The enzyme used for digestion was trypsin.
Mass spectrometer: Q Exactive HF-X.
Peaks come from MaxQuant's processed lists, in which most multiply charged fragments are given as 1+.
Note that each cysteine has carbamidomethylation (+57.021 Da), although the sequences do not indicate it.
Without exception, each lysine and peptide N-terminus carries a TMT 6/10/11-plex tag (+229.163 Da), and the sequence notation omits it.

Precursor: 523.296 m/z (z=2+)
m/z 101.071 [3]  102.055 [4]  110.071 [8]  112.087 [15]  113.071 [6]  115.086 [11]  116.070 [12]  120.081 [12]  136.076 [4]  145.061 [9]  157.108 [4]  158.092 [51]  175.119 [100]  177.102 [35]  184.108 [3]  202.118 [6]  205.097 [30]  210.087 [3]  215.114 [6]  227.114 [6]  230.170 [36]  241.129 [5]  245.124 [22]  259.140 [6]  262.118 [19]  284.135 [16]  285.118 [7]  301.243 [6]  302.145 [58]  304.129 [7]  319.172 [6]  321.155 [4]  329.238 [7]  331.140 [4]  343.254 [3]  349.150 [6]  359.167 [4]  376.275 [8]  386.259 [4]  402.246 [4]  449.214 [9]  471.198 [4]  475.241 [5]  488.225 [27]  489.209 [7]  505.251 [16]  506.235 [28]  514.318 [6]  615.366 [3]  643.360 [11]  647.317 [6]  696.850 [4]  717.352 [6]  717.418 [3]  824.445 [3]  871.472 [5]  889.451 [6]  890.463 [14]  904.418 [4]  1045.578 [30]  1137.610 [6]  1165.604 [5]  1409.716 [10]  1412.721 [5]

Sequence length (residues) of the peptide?
The peptide has 7 residues.

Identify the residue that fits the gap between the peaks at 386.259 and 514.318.
Subtraction gives 128.059, which matches the residue mass of glutamine (Q) (128.059).

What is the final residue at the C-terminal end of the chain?
Arginine (R).

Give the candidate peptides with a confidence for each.
VGQELDR
Reliability: high, 90%

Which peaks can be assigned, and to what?
y(1) = 175.119; y(6) = 717.352; b(1) = 329.238; b(2) = 386.259; b(3) = 514.318; b(4) = 643.360; b(6) = 871.472; y(1)-H2O = 157.108; y(1)-NH3 = 158.092; a(1) = 301.243; a(4) = 615.366; prec = 1045.578; Imm-Q = 101.071; Imm-E = 102.055; Imm-R-NH3 = 112.087; whole tag = 230.170

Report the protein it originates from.
N-acylglucosamine 2-epimerase (RENBP, P51606), residues 25 to 31.